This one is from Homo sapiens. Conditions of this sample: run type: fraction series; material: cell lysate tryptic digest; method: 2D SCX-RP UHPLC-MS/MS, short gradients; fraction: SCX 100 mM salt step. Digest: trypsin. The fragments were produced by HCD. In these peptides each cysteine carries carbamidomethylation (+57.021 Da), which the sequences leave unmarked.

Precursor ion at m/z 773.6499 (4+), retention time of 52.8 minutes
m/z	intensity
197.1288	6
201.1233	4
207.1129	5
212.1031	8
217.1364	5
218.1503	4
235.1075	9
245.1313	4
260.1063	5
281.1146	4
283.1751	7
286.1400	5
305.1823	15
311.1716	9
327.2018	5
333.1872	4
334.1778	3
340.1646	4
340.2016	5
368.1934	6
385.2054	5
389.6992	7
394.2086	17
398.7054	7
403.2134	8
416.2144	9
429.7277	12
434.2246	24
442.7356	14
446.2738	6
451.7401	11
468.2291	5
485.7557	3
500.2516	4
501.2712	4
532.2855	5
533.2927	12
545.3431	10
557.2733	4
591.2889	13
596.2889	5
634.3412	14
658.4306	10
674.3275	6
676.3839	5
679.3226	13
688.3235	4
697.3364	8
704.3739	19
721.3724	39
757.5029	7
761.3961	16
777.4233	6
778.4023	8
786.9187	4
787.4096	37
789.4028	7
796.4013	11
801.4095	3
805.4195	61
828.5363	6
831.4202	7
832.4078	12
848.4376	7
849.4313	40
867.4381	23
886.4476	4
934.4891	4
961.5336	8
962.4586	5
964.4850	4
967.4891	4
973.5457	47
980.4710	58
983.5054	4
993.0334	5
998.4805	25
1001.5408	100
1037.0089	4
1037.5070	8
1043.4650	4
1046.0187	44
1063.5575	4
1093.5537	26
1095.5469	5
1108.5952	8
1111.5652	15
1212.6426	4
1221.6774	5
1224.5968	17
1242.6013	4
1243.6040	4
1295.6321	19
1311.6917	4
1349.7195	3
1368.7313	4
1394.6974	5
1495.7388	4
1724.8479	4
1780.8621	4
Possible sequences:
1. ERASFITPVPGGVGPMTVAMLMQSTVESAK: almost certain, 99%
PTMs: none | Protein match: C-1-tetrahydrofolate synthase, cytoplasmic (MTHFD1, P11586) | Taxon: Homo sapiens | Residues the ladder does not order: E1-F5, P10-G12, P15-M16, A29-K30
Ion assignments:
b9: 1001.5408
b7: 805.4195
y9: 980.4710
a9: 973.5457
y21^2: 1046.0187
y8: 849.4313
y7: 721.3724
b7-H2O: 787.4096
y10: 1093.5537
y4: 434.2246
y12: 1295.6321
b6: 704.3739
y11: 1224.5968
b7-H2O^2: 394.2086
y3: 305.1823
b8-H2O^2: 442.7356
y6: 634.3412
b5: 591.2889
y8-NH3: 832.4078
y5: 533.2927
b8^2: 451.7401
internal SF: 235.1075
internal VPGG: 311.1716
y4-H2O: 416.2144
internal PGG: 212.1031
y21-NH3^2: 1037.5070
b7^2: 403.2134
y8-H2O: 831.4202
internal PGGVG: 368.1934
internal PV: 197.1288
a7: 777.4233
internal SF-CO: 207.1129
internal ML-CO: 217.1364
y22^2: 1095.5469
internal MQ: 260.1063
y13: 1394.6974
y9-H2O: 962.4586
y2-NH3: 201.1233
y14: 1495.7388
y21-H2O^2: 1037.0089
b12: 1212.6426
internal ML: 245.1313
b19^2: 934.4891
b3-NH3: 340.1646
b9^2: 501.2712
b14: 1368.7313
internal PMTVA: 500.2516
y2: 218.1503
y17: 1780.8621